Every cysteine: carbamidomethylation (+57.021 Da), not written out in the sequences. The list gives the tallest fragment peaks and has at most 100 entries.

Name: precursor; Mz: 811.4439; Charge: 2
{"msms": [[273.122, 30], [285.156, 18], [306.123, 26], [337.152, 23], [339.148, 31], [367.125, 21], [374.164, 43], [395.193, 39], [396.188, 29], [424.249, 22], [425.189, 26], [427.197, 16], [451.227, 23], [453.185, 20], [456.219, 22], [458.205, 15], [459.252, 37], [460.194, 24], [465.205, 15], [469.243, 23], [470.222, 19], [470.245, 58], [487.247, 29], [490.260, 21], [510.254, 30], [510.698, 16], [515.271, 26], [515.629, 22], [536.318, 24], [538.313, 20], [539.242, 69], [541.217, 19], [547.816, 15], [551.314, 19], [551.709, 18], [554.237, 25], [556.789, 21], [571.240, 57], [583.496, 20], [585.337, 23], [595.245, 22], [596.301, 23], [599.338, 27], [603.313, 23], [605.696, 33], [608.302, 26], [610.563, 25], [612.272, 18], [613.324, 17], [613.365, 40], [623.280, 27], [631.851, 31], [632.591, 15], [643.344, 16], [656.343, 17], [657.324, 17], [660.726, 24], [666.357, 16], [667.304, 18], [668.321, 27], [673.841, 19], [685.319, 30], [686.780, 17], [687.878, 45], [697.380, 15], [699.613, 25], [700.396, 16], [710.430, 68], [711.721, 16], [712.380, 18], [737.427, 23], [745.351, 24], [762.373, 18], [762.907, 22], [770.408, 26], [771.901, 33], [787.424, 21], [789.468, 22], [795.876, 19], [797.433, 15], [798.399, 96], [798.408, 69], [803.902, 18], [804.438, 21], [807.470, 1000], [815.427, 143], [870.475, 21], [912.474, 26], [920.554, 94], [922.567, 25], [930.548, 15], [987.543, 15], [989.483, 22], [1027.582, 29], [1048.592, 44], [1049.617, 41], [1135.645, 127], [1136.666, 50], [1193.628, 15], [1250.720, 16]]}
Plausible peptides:
1. TTGNLSQLPPLEVPR (confidence 90%)
Modified residues: none; Molecular formula: C71H120N20O23; Calculated monoisotopic mass: 1620.8835 Da; Error: -6.3 ppm; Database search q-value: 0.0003; Observed mass: 1620.873 Da; Stretches of unproven order: T1-N4, S6-Q7, L11-R15
Ions assigned: 285.156: internal GNL, 374.164: b4+, 459.252: a5+, 469.243: b5-H2O+, 470.222: b5-NH3+, 487.247: b5+, 613.365: y5+, 685.319: b7-NH3+, 787.424: a8+, 789.468: y7-H2O+, 798.399: b8-NH3+, 807.470: y7+, 815.427: b8+, 912.474: b9+, 920.554: y8+, 1135.645: y10+

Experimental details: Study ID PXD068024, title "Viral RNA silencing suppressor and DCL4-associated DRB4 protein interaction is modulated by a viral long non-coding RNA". The sample was prepared from Nicotiana benthamiana. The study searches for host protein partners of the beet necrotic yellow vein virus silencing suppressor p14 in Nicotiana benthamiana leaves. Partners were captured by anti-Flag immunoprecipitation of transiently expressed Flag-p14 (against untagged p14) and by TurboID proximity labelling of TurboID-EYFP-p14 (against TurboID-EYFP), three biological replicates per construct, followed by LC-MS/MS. Conditions of this sample: material: leaf; treatment: TurboID-EYFP-p14 (bait); extract: streptavidin enrichment of biotinylated proteins; dose: 200 µM biotin; time: 40 h post-infiltration plus 6 h biotin; method: timsTOF Pro 2, DDA. The proteins underwent trypsin digestion.